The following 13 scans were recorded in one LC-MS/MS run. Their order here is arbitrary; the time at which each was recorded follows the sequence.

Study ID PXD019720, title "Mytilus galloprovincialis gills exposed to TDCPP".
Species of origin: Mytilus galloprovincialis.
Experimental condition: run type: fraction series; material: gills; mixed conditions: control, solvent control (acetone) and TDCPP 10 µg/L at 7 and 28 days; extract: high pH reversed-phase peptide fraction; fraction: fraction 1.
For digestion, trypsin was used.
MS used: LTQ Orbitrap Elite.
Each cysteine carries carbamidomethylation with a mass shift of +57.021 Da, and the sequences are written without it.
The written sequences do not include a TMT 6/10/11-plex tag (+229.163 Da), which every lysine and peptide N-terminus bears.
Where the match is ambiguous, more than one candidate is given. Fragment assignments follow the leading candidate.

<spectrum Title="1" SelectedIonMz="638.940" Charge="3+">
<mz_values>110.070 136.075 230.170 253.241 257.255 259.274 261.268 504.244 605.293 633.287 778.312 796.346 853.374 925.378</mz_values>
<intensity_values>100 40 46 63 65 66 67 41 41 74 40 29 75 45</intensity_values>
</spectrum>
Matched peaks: 110.070 [imm(H)] | 853.374 [b5] | 633.287 [b3] | 230.170 [whole tag] | 925.378 [y7] | 605.293 [a3] | 504.244 [b2] | 136.075 [imm(Y)] | 778.312 [y6] | 796.346 [b4]
Candidate sequences:
#1 CNEYGHFARECDQ, 99%
Recorded at 59.7 min

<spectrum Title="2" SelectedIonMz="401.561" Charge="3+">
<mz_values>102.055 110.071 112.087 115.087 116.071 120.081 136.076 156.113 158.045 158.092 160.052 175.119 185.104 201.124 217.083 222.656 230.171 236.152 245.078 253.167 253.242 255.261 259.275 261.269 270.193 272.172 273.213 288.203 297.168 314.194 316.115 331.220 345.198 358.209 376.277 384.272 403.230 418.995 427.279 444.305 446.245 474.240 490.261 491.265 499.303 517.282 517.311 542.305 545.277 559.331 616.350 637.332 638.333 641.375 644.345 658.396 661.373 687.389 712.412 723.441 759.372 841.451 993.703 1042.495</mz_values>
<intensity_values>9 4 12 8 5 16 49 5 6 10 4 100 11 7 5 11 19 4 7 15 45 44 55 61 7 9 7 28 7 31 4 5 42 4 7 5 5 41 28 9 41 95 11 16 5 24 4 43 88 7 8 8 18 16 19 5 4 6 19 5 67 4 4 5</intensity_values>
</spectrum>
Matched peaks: 175.119 [y1] | 474.240 [b2] | 545.277 [b3] | 759.372 [b5] | 542.305 [y4-NH3] | 345.198 [b1] | 446.245 [a2] | 314.194 [y2-NH3] | 427.279 [y3-NH3] | 517.282 [a3] | 712.412 [y6-NH3] | 644.345 [b4] | 230.171 [whole tag] | 641.375 [y5-NH3] | 112.087 [imm(R-NH3)] | 222.656 [y3++] | 158.092 [y1-NH3] | 102.055 [imm(E)] | 444.305 [y3] | 616.350 [a4] | 559.331 [y4] | 270.193 [internal IR] | 331.220 [y2] | 658.396 [y5] | 841.451 [y7-NH3]
Candidate sequences:
#1 DEAVDIRR, 99%
Recorded at 46.1 min

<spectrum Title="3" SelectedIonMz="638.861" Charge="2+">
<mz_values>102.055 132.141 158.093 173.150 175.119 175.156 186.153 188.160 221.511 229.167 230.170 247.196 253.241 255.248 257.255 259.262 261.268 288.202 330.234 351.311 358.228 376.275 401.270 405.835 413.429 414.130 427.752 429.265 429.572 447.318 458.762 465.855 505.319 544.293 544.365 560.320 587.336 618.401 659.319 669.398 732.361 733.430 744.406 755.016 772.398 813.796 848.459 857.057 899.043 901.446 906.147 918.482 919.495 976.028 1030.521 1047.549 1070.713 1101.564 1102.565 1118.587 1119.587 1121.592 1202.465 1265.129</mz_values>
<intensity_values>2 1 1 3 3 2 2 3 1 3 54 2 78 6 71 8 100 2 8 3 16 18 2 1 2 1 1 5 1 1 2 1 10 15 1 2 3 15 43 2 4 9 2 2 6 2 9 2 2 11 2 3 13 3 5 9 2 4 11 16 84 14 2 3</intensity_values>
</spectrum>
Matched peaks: 230.170 [whole tag] | 659.319 [b4] | 376.275 [y1] | 358.228 [b1] | 618.401 [y3] | 544.293 [b3] | 919.495 [y6] | 901.446 [b6] | 505.319 [y2] | 733.430 [y4] | 848.459 [y5] | 330.234 [a1] | 772.398 [b5] | 429.265 [b2] | 401.270 [a2] | 744.406 [a5] | 102.055 [imm(E)]
Candidate sequences:
#1 QADDIEK, 99%
Recorded at 65.2 min

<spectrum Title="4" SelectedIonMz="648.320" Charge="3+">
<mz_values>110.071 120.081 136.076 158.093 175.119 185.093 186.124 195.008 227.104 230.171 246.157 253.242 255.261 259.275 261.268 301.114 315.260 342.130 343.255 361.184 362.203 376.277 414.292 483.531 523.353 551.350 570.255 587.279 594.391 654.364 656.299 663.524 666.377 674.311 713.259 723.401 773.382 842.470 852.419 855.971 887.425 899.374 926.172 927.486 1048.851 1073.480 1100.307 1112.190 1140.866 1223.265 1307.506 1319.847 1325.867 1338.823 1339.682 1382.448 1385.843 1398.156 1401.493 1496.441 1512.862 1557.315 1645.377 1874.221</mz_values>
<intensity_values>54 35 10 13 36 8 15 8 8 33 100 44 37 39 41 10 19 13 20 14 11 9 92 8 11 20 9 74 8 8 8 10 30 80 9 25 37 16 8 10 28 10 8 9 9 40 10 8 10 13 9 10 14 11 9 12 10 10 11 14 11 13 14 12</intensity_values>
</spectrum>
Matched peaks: 246.157 [y2] | 414.292 [b2] | 674.311 [y6] | 587.279 [y5] | 110.071 [imm(H)] | 1073.480 [y10] | 773.382 [y7] | 175.119 [y1] | 120.081 [imm(F)] | 230.171 [whole tag] | 666.377 [b4] | 887.425 [y8] | 723.401 [b5] | 343.255 [b1] | 551.350 [b3] | 315.260 [a1] | 361.184 [y3] | 158.093 [y1-NH3] | 342.130 [internal PED] | 523.353 [a3] | 362.203 [b5++] | 301.114 [internal GEN] | 927.486 [b7] | 570.255 [y5-NH3] | 656.299 [y6-H2O] | 227.104 [internal PE] | 185.093 [internal SP]
Candidate sequences:
#1 IAHDGFGENVSPEDAR, 99%
Recorded at 87.0 min

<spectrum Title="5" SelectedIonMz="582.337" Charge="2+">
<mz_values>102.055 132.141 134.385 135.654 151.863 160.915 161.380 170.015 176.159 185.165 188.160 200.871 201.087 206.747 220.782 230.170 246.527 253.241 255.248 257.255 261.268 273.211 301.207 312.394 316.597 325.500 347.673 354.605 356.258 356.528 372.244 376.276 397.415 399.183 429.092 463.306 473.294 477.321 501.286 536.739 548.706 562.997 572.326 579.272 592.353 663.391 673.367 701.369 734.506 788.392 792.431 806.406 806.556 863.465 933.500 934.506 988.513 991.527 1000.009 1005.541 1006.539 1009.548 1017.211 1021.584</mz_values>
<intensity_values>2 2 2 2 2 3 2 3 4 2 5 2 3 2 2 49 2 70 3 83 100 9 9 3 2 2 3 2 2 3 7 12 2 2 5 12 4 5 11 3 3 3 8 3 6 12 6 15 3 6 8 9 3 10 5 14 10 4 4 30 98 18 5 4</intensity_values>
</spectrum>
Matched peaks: 230.170 [whole tag] | 701.369 [b5] | 376.276 [y1] | 463.306 [y2] | 663.391 [y4] | 501.286 [b3] | 863.465 [y6] | 301.207 [b1] | 273.211 [a1] | 572.326 [b4] | 792.431 [y5] | 372.244 [b2] | 592.353 [y3] | 788.392 [b6] | 673.367 [a5] | 473.294 [a3] | 102.055 [imm(E)]
Candidate sequences:
#1 AAEAESK, 99%
Recorded at 40.2 min

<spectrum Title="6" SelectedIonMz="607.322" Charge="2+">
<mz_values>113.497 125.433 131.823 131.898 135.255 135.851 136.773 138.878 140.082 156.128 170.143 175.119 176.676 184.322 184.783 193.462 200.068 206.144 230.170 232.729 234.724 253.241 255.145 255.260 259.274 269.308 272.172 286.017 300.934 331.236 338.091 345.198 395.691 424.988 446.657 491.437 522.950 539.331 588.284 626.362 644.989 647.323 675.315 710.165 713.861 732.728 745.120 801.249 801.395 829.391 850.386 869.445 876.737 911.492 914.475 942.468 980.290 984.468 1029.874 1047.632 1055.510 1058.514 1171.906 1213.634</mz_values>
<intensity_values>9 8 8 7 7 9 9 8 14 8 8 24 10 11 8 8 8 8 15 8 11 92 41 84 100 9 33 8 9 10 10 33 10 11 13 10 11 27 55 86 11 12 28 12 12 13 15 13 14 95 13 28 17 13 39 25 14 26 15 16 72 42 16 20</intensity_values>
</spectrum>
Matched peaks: 829.391 [b6] | 626.362 [y6] | 588.284 [b3] | 255.145 [y2-NH3] | 914.475 [a7] | 345.198 [b1] | 272.172 [y2] | 869.445 [y8] | 675.315 [b4] | 539.331 [y5] | 942.468 [b7] | 175.119 [y1] | 1213.634 [prec] | 230.170 [whole tag] | 801.395 [a6] | 647.323 [a4]
Candidate sequences:
#1 DQDSPGIPR, 99%
Recorded at 60.1 min

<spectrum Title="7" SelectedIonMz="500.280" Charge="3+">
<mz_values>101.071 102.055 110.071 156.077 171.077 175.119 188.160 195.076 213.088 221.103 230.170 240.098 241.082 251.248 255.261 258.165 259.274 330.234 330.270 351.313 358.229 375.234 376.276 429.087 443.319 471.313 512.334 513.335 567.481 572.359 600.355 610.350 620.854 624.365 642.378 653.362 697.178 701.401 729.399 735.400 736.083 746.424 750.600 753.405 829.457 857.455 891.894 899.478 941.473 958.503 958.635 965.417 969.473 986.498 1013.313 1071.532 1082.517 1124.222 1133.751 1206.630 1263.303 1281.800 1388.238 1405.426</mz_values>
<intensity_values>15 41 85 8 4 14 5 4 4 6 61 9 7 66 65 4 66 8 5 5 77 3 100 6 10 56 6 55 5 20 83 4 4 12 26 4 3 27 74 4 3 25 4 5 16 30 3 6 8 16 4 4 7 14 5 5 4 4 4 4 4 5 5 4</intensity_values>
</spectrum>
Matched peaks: 376.276 [y1] | 110.071 [imm(H)] | 600.355 [b3] | 358.229 [b1] | 729.399 [b4] | 230.170 [whole tag] | 471.313 [b2] | 513.335 [y2] | 102.055 [imm(E)] | 857.455 [b5] | 701.401 [a4] | 642.378 [y3] | 572.359 [a3] | 829.457 [a5] | 958.503 [a6] | 101.071 [imm(Q)] | 986.498 [b6] | 624.365 [y3-H2O] | 443.319 [a2] | 330.234 [a1] | 969.473 [b6-NH3] | 899.478 [y5] | 753.405 [y4-NH3]
Candidate sequences:
#1 QLEEQEHK, 99%
Recorded at 45.0 min

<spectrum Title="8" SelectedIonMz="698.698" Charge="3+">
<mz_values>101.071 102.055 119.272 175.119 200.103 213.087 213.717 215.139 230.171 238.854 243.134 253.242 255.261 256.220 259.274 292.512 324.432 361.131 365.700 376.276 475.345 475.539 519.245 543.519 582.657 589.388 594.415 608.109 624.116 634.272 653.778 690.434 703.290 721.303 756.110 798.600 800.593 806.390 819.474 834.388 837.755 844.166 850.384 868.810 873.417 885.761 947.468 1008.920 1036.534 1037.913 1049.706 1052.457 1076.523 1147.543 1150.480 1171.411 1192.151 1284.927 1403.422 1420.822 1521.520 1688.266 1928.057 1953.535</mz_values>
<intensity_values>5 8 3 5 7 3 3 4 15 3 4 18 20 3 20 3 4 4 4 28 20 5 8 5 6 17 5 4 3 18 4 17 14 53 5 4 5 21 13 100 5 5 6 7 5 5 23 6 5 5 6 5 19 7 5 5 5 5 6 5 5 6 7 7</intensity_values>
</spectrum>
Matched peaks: 834.388 [b5] | 721.303 [b4] | 376.276 [y1] | 947.468 [b6] | 806.390 [a5] | 475.345 [y2] | 1076.523 [b7] | 634.272 [b3] | 690.434 [y4] | 589.388 [y3] | 230.171 [whole tag] | 703.290 [b4-H2O] | 819.474 [y5] | 102.055 [imm(E)] | 519.245 [b2] | 1147.543 [b8] | 200.103 [internal AQ] | 101.071 [imm(Q)] | 215.139 [internal LE-CO] | 243.134 [internal LE]
Candidate sequences:
#1 CEDSLLEAQETNVK, 99%
Recorded at 117.9 min

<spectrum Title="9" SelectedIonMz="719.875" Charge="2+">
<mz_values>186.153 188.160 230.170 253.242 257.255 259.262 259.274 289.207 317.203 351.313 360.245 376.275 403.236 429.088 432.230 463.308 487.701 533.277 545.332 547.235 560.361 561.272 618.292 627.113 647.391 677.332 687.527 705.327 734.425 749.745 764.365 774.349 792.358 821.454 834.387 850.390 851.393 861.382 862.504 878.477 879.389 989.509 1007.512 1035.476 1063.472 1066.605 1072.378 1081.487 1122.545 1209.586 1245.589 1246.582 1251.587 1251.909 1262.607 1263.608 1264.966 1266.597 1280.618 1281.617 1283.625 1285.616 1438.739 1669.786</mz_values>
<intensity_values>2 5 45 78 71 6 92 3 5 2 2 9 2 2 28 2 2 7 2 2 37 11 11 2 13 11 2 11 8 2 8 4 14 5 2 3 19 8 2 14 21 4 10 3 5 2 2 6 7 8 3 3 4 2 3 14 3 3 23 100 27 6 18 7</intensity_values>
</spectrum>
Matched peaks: 230.170 [whole tag] | 560.361 [y3] | 432.230 [b2] | 879.389 [b7] | 851.393 [a7] | 1438.739 [prec] | 878.477 [y7] | 792.358 [b6] | 647.391 [y4] | 561.272 [b3] | 705.327 [b5] | 677.332 [a5] | 618.292 [b4] | 1007.512 [y8] | 376.275 [y1] | 764.365 [a6] | 861.382 [b7-H2O] | 734.425 [y5] | 533.277 [a3] | 1122.545 [y9] | 821.454 [y6] | 1063.472 [b9] | 317.203 [b1] | 774.349 [b6-H2O] | 989.509 [y8-H2O] | 289.207 [a1] | 1035.476 [a9] | 463.308 [y2]
Candidate sequences:
#1 SDEGSSSPSK, 99%
Recorded at 37.4 min

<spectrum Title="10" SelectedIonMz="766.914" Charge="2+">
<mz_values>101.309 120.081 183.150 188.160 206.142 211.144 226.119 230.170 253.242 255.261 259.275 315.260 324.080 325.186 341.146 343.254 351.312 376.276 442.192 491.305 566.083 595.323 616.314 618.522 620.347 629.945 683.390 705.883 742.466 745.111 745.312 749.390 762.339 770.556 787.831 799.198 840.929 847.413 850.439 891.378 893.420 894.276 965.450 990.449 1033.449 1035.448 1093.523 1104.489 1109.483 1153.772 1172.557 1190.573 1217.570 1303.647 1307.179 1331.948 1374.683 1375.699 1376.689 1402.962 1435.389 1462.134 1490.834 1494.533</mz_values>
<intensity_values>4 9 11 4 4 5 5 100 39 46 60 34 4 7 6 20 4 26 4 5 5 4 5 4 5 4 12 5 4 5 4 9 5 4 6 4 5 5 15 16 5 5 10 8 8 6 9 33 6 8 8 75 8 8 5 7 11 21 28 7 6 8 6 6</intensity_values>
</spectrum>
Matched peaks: 230.170 [whole tag] | 1190.573 [y8] | 315.260 [a1] | 376.276 [y1] | 343.254 [b1] | 850.439 [y5] | 683.390 [b4] | 749.390 [y4] | 1093.523 [y7] | 1172.557 [y8-H2O] | 341.146 [internal PQD] | 491.305 [y2] | 620.347 [y3] | 442.192 [internal PQDT]
Candidate sequences:
#1 LPQDTEEDK, 99%
Recorded at 83.9 min

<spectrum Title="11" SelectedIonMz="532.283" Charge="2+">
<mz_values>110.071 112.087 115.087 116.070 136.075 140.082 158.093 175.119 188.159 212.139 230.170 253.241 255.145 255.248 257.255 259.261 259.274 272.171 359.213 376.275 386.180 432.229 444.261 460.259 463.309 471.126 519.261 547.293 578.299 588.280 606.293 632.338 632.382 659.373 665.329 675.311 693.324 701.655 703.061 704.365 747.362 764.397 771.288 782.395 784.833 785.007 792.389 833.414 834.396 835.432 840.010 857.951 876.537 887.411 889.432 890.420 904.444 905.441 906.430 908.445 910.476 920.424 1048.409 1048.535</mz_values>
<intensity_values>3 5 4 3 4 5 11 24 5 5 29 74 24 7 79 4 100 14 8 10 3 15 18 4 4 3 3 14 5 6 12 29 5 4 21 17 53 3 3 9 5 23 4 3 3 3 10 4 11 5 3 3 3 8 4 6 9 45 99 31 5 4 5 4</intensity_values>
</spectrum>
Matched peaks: 693.324 [b5] | 632.338 [y6] | 230.170 [whole tag] | 255.145 [y2-NH3] | 175.119 [y1] | 764.397 [a6] | 665.329 [a5] | 675.311 [b5-H2O] | 432.229 [b2] | 272.171 [y2] | 606.293 [b4] | 158.093 [y1-NH3] | 792.389 [b6] | 588.280 [b4-H2O] | 112.087 [imm(R-NH3)] | 578.299 [a4] | 747.362 [y7] | 519.261 [b3]
Candidate sequences:
#1 SDSSSVPR, 99%
Recorded at 29.4 min

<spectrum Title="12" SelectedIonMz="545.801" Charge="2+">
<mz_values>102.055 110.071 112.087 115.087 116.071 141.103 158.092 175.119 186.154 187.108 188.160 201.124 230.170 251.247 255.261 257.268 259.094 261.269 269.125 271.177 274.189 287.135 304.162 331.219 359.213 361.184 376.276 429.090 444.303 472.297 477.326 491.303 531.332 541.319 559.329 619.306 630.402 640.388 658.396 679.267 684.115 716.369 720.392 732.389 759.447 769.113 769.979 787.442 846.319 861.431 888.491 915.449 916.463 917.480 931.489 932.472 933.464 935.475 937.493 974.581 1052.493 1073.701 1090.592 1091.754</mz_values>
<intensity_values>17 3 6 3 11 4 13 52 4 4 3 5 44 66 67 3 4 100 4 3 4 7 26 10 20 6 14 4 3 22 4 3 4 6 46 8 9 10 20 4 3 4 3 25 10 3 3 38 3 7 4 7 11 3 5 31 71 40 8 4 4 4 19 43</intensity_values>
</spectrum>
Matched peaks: 175.119 [y1] | 559.329 [b3] | 230.170 [whole tag] | 787.442 [b5] | 304.162 [y2] | 732.389 [y6] | 472.297 [b2] | 359.213 [b1] | 658.396 [b4] | 1090.592 [prec] | 102.055 [imm(E)] | 158.092 [y1-NH3] | 331.219 [a1] | 640.388 [b4-H2O] | 759.447 [a5] | 630.402 [a4] | 619.306 [y5] | 287.135 [y2-NH3] | 541.319 [b3-H2O] | 112.087 [imm(R-NH3)] | 531.332 [a3] | 444.303 [a2]
Candidate sequences:
#1 ELSVEER, 95%
Recorded at 63.9 min

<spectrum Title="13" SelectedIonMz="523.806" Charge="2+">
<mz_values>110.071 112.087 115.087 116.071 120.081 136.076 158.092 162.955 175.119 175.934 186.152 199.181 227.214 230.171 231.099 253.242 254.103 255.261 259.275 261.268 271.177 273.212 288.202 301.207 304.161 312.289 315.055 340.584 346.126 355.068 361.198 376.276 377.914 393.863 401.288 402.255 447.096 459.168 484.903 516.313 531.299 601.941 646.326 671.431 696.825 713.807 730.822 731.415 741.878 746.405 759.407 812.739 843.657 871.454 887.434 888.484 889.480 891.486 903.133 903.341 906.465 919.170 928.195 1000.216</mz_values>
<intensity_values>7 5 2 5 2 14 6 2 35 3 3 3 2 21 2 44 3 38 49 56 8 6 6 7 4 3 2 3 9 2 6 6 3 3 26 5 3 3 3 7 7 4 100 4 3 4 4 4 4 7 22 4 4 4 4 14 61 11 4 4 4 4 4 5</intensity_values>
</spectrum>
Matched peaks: 646.326 [b4] | 175.119 [y1] | 401.288 [y3] | 759.407 [b5] | 230.171 [whole tag] | 346.126 [internal TED] | 271.177 [y2-NH3] | 531.299 [b3] | 301.207 [b1] | 516.313 [y4] | 746.405 [y6] | 273.212 [a1] | 158.092 [y1-NH3] | 288.202 [y2] | 402.255 [b2] | 112.087 [imm(R-NH3)] | 731.415 [a5]
Candidate sequences:
#1 ATEDIIR, 99%
Recorded at 73.1 min